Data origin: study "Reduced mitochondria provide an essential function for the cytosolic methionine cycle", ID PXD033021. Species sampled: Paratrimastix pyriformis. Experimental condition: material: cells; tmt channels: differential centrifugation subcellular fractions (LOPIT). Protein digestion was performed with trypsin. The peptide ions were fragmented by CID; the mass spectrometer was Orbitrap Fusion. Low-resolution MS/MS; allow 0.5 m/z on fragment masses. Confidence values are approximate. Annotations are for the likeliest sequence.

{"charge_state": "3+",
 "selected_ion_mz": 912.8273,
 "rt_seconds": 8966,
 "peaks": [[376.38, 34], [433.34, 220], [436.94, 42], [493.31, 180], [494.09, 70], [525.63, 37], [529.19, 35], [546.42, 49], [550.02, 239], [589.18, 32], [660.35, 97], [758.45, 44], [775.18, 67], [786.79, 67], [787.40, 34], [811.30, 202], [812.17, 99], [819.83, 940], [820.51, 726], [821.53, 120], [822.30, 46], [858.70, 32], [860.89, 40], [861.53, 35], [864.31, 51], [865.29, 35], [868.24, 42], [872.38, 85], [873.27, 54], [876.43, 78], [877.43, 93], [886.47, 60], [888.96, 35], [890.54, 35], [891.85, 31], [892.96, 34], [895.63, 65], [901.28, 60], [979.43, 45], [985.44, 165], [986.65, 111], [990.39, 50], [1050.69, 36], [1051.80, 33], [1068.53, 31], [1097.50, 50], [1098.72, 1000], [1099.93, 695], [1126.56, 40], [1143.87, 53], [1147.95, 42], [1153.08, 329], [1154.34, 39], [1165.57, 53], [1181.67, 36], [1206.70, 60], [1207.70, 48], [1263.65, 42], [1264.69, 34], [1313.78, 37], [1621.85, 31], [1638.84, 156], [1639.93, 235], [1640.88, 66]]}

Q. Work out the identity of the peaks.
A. y1 +K[TMT6plex] = 376.38, y2 +G = 433.34, y3 +L = 546.42, y4 +N = 660.35, y7 +FQD = 1050.69, y8 +D = 1165.57, y12 = 1638.84, y12^2+ = 819.83, y13^2+ +I = 876.43, b6 = 872.38, b7 +L = 985.44, b7^2+ = 493.31, b8 +I = 1098.72, b8^2+ = 550.02, b18^2+ = 1153.08, y6-NH3 = 886.47, y12-NH3^2+ or y12-H2O^2+ = 811.30, b6 13C = 873.27

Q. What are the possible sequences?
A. [TMT6plex]-SVINDNLIPTQFDFQDNLGK[TMT6plex]
Confidence in the match: 0.99

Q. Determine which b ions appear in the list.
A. b6, b7, b8 and b18.

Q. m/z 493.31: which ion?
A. m/z 493.31 is assigned as b7^2+, that is, the first 7 residues (SVINDNL), charge 2+.

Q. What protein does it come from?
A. Eukaryotic translation initiation factor 3 subunit H (PAPYR_3760, A0ABQ8ULH4), residues 115 to 134.

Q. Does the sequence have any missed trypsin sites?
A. There are none.